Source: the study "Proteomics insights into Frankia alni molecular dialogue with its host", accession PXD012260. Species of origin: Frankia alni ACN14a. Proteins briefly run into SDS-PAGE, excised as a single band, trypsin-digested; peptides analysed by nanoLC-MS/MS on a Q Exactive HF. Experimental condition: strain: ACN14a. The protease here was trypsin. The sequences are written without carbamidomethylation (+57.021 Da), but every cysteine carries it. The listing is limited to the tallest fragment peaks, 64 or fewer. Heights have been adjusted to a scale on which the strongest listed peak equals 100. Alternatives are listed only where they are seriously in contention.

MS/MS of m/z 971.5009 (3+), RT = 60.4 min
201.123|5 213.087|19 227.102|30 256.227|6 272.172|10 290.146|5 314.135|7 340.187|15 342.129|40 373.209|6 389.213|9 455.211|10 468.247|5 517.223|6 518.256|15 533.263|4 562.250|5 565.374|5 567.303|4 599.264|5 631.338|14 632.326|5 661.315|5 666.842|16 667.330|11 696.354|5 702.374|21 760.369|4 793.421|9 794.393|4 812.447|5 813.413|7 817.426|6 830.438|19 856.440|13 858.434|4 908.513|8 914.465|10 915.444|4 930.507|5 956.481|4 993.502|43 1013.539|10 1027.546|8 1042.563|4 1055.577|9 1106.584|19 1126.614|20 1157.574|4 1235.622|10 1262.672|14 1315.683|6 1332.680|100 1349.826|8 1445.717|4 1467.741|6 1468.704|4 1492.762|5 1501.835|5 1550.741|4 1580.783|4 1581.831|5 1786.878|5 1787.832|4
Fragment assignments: {"y2 +DR": 290.146, "y3 +V": 389.213, "y4 +E": 518.256, "y5 +L": 631.338, "y6 +A": 702.374, "y7 +Q": 830.438, "y8 +Y": 993.502, "y9 +I": 1106.584, "y10 +E": 1235.622, "y11 +P": 1332.680, "y11 2+": 666.842, "y15": 1786.878, "b6": 565.374, "b9 +DVE": 908.513, "b10 +F": 1055.577, "b11 +A": 1126.614, "b14 +PDE": 1467.741, "y7-NH3": 813.413, "int. PD": 213.087, "int. PE": 227.102, "int. ELP": 340.187, "int. PDE": 342.129, "int. PDEL": 455.211}
Possible sequences:
1) VIGPVVDVEFAPDELPEIYQALEVDR, 99%
Modified residues: none | Molecular formula: C133H206N30O43 | Precursor error: -1.6 ppm | Share of listed intensity explained: 64% | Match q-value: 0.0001 | Source protein: ATP synthase subunit beta (atpD, Q0RDB4) | Neutral mass: 2911.481 Da